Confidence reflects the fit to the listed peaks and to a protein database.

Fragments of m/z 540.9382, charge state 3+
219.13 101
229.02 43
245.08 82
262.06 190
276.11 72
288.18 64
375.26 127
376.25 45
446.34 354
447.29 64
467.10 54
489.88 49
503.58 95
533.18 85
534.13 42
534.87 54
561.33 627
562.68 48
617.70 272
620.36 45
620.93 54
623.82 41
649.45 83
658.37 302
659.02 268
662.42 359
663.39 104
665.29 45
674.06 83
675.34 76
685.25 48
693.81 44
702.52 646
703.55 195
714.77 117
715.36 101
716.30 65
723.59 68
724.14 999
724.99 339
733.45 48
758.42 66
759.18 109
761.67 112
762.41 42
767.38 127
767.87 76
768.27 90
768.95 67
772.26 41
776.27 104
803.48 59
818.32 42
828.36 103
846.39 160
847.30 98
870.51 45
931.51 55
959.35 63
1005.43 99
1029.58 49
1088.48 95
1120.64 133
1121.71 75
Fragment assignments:
m/z 262.06: y2 +SR
m/z 375.26: y3 +L
m/z 446.34: y4 +A
m/z 561.33: y5 +D
m/z 662.42: y6 +T
m/z 1088.48: y10
m/z 658.37: y12++ +AR
m/z 767.38: y14++ +SM
m/z 533.18: b5
m/z 846.39: b8 +PES
m/z 959.35: b9 +L
m/z 623.82: b12++ +TDA
m/z 245.08: y2-NH3
m/z 649.45: y12-H2O++
m/z 288.18: b3-H2O
m/z 828.36: b8-H2O
m/z 714.77: b14-H2O++ or y13-H2O++
m/z 724.14: y13++ or b14++
m/z 759.18: b7 or y14-NH3++
m/z 376.25: y3 M+1
m/z 447.29: y4 M+1
m/z 663.39: y6 M+1
m/z 847.30: b8 M+1
Possible identities:
#1 SSMARPESLTDALSR - 99%
Modifications: none | Calculated monoisotopic mass: 1619.7937 Da | Mass error: -0.6 ppm | Intensity explained: 52% | Backbone bonds with an ion: 9 of 14 | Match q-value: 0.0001 | Source protein: PRA1 family protein B1 (PRA1B1, Q9LYN0) | Precursor neutral mass: 1619.793 Da

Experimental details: The biological source of the sample is Arabidopsis thaliana. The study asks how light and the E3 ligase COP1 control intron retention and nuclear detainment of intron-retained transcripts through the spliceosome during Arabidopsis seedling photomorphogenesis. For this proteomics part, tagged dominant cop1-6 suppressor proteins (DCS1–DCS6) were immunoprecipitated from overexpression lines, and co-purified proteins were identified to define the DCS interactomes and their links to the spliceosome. Experimental condition: genotype: DCS5 overexpression (YFP tag); treatment: immunoprecipitation bait DCS5 (YFP tag). enzyme=trypsin. Instrument and fragmentation method: Orbitrap Fusion, HCD. Fragment masses are of low resolution, good to about 0.5 m/z.